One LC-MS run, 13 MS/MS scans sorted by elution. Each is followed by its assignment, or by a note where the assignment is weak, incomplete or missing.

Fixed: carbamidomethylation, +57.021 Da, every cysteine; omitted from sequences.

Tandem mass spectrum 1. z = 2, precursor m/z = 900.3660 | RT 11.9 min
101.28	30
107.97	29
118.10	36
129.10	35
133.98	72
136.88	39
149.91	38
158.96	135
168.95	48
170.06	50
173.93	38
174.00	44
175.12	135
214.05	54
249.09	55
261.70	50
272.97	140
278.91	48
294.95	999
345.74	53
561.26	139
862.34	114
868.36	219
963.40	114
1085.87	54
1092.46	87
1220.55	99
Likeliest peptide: TM(ox)DDTKETGEDAAEDR (prob. 90%)
Modified residues: oxidation on M2
Matched peaks: y1 = 175.12 | b2 = 249.09 | y5 = 561.26 | y8 = 862.34 | parent-CH4SO++ = 868.36 | y9 = 963.40 | y10 = 1092.46 | y11 = 1220.55

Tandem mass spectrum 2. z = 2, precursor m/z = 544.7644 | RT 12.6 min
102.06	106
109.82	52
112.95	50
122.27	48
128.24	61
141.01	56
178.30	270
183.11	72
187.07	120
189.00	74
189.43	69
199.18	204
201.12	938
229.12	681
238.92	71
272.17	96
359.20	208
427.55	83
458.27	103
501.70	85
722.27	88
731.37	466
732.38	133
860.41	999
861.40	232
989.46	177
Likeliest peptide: VEEGESVSPR (prob. 99%)
Modified residues: none
Matched peaks: immonium E = 102.06 | internal EG = 187.07 | a2 = 201.12 | b2 = 229.12 | y2 = 272.17 | y3 = 359.20 | y4 = 458.27 | y7 = 731.37 | y8 = 860.41 | y9 = 989.46

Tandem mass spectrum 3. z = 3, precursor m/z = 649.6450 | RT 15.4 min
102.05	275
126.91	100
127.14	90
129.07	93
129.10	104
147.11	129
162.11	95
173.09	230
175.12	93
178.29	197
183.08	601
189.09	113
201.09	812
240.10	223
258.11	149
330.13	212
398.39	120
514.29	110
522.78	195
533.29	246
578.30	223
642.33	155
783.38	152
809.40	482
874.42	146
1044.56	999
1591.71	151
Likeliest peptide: (ac)-SAESTEQQPDTVVKEEK (prob. 90%)
Modified residues: acetylation on the N-terminus
Matched peaks: a1 = 102.05 | y1-H2O = 129.10 | y1 = 147.11 | a2 = 173.09 | b2-H2O = 183.08 | internal ST = 189.09 | b2 = 201.09 | internal EQ-H2O = 240.10 | internal EQ = 258.11 | b3 = 330.13 | y9++ = 522.78 | y4 = 533.29 | y10-NH3++ = 578.30 | y11-NH3++ = 642.33 | y14++ = 809.40 | y9 = 1044.56

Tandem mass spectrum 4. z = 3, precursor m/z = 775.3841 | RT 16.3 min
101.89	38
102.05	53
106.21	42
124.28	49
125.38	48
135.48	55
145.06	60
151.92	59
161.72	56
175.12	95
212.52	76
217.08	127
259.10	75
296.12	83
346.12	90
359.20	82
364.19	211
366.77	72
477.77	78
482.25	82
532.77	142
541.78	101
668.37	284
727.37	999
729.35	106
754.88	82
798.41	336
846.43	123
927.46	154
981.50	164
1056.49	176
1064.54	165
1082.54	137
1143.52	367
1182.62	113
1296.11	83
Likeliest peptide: IRPETAPSETVSEEAPAAESPR (prob. 90%)
Modified residues: none
Matched peaks: immonium E = 102.05 | y1 = 175.12 | internal SE = 217.08 | internal SEE = 346.12 | y3 = 359.20 | y7++ = 364.19 | b9-H2O++ = 482.25 | b10++ = 541.78 | b6 = 668.37 | y7 = 727.37 | y8 = 798.41 | y9 = 927.46 | b9 = 981.50 | y10 = 1056.49 | b10-H2O = 1064.54 | b10 = 1082.54 | y11 = 1143.52

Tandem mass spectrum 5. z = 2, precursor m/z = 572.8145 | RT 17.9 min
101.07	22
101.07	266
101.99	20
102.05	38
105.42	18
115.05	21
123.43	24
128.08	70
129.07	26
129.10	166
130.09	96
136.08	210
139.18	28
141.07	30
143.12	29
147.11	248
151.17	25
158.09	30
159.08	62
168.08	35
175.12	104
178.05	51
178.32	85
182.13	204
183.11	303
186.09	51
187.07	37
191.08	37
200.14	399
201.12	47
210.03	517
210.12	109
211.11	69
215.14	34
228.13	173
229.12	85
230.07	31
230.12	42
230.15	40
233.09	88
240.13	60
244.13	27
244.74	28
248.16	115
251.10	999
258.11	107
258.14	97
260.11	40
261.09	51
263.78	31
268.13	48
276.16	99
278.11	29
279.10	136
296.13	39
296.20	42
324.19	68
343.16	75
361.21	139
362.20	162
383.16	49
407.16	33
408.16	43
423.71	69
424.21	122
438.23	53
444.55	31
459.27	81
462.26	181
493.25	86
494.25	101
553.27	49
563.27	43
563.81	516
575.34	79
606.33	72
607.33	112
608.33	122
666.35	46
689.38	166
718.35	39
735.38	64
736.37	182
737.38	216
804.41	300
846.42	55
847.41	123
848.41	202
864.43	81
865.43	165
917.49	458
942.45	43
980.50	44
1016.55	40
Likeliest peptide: QVDLNSVLEK (prob. 99%)
Modified residues: none
Matched peaks: a1 = 101.07 | immonium E = 102.05 | y1-H2O = 129.10 | y1-NH3 = 130.09 | y1 = 147.11 | a2 = 200.14 | b2-H2O = 210.12 | b2-NH3 = 211.11 | b2 = 228.13 | y2-H2O = 258.14 | y2 = 276.16 | b3 = 343.16 | b4-H2O = 438.23 | parent-H2O++ = 563.81 | y5 = 575.34 | y6 = 689.38 | y8 = 917.49 | b9-H2O = 980.50 | y9 = 1016.55
Apparently also in the isolation window: DYQELMNTK (2+), giving y2 = 248.16 | b2 = 279.10 | y3 = 362.20 | b3 = 407.16 | y4 = 493.25 | y5 = 606.33

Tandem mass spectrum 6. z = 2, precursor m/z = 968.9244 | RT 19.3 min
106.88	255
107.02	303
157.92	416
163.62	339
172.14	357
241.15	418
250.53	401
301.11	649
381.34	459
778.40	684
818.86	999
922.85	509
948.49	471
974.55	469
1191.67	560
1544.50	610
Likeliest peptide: NGEPEEDM(ox)AGLQAFQER (prob. 60%)
Matched peaks: b3 = 301.11 | y6 = 778.40 | y14++ = 818.86 | y8 = 948.49

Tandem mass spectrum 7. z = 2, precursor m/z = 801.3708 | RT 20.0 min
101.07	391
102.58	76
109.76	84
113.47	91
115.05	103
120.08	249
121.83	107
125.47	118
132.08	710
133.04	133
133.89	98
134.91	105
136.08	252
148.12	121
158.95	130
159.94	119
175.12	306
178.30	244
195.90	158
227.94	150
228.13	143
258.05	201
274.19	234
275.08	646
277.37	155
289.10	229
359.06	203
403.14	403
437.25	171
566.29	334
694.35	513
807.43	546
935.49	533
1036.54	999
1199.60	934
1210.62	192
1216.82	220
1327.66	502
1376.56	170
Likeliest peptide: NCQYTQLQEYVR (prob. 99%)
Modified residues: only the fixed ones
Matched peaks: immonium Q = 101.07 | immonium C(cam) = 133.04 | immonium Y = 136.08 | y1 = 175.12 | b2-NH3 = 258.05 | y2 = 274.19 | b2 = 275.08 | internal CQ = 289.10 | b3 = 403.14 | y3 = 437.25 | y4 = 566.29 | y5 = 694.35 | y6 = 807.43 | y7 = 935.49 | y8 = 1036.54 | y9 = 1199.60 | y10 = 1327.66

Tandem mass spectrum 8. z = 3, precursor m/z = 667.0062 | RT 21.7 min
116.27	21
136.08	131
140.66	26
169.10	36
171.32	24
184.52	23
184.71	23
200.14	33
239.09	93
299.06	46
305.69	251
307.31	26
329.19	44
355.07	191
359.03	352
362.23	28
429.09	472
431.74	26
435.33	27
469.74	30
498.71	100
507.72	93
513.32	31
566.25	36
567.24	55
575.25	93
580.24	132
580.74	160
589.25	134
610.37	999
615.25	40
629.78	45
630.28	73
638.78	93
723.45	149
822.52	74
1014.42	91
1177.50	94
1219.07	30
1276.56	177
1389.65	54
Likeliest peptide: TNFHDPSNTYVIPAIPGR (prob. 90%)
Modified residues: none
Matched peaks: immonium Y = 136.08 | internal PA = 169.10 | y6++ = 305.69 | y3 = 329.19 | y7++ = 362.23 | b9-H2O++ = 498.71 | b9++ = 507.72 | y5 = 513.32 | b10-H2O++ = 580.24 | b10-NH3++ = 580.74 | b10++ = 589.25 | y6 = 610.37 | b5 = 615.25 | b11-H2O++ = 629.78 | b11-NH3++ = 630.28 | b11++ = 638.78 | y7 = 723.45 | y8 = 822.52 | b9 = 1014.42 | b10 = 1177.50 | b11 = 1276.56 | b12 = 1389.65

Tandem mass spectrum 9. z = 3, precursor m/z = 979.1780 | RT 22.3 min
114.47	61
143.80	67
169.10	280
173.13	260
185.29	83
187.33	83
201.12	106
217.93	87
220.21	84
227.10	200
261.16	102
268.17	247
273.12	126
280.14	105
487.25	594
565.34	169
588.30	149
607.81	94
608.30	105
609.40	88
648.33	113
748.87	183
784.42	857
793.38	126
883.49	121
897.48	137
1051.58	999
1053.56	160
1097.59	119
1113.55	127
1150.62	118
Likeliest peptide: TVPEITKDNVSETVNSAVPAVPVTPENK (prob. 90%)
Modified residues: none
Matched peaks: internal PA = 169.10 | a2 = 173.13 | b2 = 201.12 | internal PE = 227.10 | y2 = 261.16 | internal AVP = 268.17 | internal NSA = 273.12 | y4 = 487.25 | internal PAVPVT = 565.34 | y5 = 588.30 | b12-H2O++ = 648.33 | b14-NH3++ = 748.87 | y7 = 784.42 | y8 = 883.49 | y10 = 1051.58 | b10 = 1097.59 | y11 = 1150.62

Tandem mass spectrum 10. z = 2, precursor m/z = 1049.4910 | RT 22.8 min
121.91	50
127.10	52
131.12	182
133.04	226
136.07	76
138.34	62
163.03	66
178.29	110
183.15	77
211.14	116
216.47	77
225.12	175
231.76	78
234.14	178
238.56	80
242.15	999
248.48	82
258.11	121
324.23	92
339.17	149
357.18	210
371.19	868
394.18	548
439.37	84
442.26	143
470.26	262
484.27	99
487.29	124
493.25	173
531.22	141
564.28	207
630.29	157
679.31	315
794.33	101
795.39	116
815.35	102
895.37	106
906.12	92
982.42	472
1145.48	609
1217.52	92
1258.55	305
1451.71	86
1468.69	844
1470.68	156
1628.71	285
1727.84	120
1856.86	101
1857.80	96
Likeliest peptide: LQEVCPLLYSTDDAVCSK (prob. 99%)
Modified residues: only the fixed ones; Protein's organism: Xenopus laevis
Matched peaks: immonium C(cam) = 133.04 | immonium Y = 136.07 | internal PL-CO = 183.15 | internal PL = 211.14 | b2-NH3 = 225.12 | y2 = 234.14 | b2 = 242.15 | internal QE = 258.11 | internal PLL = 324.23 | internal QEV-H2O = 339.17 | internal QEV = 357.18 | b3 = 371.19 | y3 = 394.18 | a4 = 442.26 | b4 = 470.26 | internal PLLY = 487.29 | y4 = 493.25 | y5 = 564.28 | b5 = 630.29 | y6 = 679.31 | y7 = 794.33 | y8 = 895.37 | y9 = 982.42 | y10 = 1145.48 | y11 = 1258.55 | y13 = 1468.69 | y14 = 1628.71 | y16 = 1856.86

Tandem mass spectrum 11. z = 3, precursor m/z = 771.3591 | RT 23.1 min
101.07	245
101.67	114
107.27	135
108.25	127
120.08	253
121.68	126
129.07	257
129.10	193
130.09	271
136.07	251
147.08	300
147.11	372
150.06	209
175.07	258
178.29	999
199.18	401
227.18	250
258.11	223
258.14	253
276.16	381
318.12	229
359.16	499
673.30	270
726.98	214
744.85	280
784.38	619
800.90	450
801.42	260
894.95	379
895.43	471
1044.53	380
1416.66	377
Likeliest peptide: SSTTM(ox)STLAADGEFLHELEEK (prob. 90%)
Modified residues: oxidation on M5; Protein's organism: Xenopus laevis
Matched peaks: immonium F = 120.08 | y1-H2O = 129.10 | y1-NH3 = 130.09 | a2 = 147.08 | y1 = 147.11 | b2 = 175.07 | b3-H2O = 258.11 | y2-H2O = 258.14 | y2 = 276.16 | b4-H2O = 359.16 | y6 = 784.38 | y14++ = 800.90 | y16++ = 894.95 | y8 = 1044.53 | y12 = 1416.66

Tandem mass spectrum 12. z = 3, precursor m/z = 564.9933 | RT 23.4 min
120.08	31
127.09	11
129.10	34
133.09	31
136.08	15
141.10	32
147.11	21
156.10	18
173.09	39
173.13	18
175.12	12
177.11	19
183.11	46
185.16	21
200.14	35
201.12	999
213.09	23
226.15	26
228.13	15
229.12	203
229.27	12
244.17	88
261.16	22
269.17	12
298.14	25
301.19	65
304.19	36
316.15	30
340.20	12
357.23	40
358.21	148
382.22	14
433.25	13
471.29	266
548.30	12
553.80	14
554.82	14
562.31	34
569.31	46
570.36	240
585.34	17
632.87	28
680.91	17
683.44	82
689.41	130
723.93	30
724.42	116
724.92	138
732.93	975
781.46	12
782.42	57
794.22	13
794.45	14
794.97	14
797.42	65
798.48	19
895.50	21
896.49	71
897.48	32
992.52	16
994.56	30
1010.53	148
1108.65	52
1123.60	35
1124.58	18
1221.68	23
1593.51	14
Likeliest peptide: DLSLRPDVNLVIGGPK (prob. 99%)
Modified residues: none
Matched peaks: y1-H2O = 129.10 | y1 = 147.11 | internal NL-CO = 200.14 | a2 = 201.12 | internal PD = 213.09 | y2-H2O = 226.15 | internal NL = 228.13 | b2 = 229.12 | y2 = 244.17 | b3-H2O = 298.14 | y3 = 301.19 | b3 = 316.15 | y4-H2O = 340.20 | internal SLR = 357.23 | y4 = 358.21 | y5 = 471.29 | b10-NH3++ = 553.80 | y11++ = 554.82 | b10++ = 562.31 | y6 = 570.36 | b5 = 585.34 | y12++ = 632.87 | y7 = 683.44 | y13++ = 689.41 | y14-H2O++ = 723.93 | y14-NH3++ = 724.42 | y14-NH3++ isotope = 724.92 | y14++ = 732.93 | b7 = 797.42 | b8 = 896.49 | b9-H2O = 992.52 | y10-NH3 = 994.56 | b9 = 1010.53 | y11 = 1108.65 | b10 = 1123.60

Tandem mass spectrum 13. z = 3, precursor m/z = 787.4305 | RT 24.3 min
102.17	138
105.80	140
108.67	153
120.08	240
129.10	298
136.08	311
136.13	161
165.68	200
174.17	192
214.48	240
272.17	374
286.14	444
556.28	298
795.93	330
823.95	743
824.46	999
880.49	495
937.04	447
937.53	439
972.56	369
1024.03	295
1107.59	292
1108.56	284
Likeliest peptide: LGDMALIGAGQLLHSQQELIPR (prob. 90%)
Modified residues: none
Matched peaks: y2 = 272.17 | b3 = 286.14 | y15++ = 823.95 | y15++ isotope = 824.46 | y16++ = 880.49 | y17++ = 937.04 | y18++ = 972.56 | y9 = 1107.59

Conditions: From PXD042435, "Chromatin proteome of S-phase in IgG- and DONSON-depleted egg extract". Species sampled: Xenopus laevis. Conditions of this sample: material: egg extract replicating chromatin; fraction: band 05. Digestion protease: trypsin. Recorded on Orbitrap Fusion Lumos.